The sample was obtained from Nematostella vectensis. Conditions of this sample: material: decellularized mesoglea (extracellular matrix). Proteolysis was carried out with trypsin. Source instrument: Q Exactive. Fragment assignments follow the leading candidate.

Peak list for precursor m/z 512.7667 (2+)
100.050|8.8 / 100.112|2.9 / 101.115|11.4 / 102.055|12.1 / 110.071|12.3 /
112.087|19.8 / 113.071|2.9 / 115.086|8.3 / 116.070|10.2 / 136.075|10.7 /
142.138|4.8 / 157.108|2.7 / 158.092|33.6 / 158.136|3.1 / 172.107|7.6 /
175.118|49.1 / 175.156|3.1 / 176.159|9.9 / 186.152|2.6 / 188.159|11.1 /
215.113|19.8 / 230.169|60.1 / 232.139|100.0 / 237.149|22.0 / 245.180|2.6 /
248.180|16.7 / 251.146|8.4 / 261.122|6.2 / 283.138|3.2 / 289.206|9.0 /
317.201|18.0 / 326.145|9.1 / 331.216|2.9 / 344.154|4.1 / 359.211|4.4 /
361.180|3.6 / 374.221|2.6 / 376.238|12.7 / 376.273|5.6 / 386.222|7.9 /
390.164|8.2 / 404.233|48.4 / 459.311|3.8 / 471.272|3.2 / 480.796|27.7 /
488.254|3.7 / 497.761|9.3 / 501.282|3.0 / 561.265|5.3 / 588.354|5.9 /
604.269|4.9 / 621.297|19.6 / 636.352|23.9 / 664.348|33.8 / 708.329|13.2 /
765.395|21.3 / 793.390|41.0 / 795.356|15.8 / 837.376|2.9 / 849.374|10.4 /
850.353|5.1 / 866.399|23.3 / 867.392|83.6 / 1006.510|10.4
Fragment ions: 102.055 imm. E, 112.087 imm. R-NH3, 136.075 imm. Y, 157.108 y1-H2O, 158.092 y1-NH3, 175.118 y1, 215.113 y2-NH3, 230.169 cleaved tag, 232.139 y2, 261.122 internal PY, 289.206 a1, 317.201 b1, 344.154 y3-NH3, 361.180 y3, 376.238 a2, 386.222 b2-H2O, 390.164 internal PYE, 404.233 b2, 501.282 b3, 604.269 y5-NH3, 621.297 y5, 636.352 a4, 664.348 b4, 708.329 y6, 765.395 a5, 793.390 b5
Peptide: [TMT6plex]-SSPYEGR
Estimated probability: 99%
Alternatives: -
Chemical formula: C41[13C]4H70N11[15N]O15; Precursor mass error: +0.0 ppm; Intensity explained: 60%; Backbone bonds with an ion: 6 of 6; Protein's organism: Nematostella vectensis; Observed mass: 1023.519 Da; Order taken from the database: none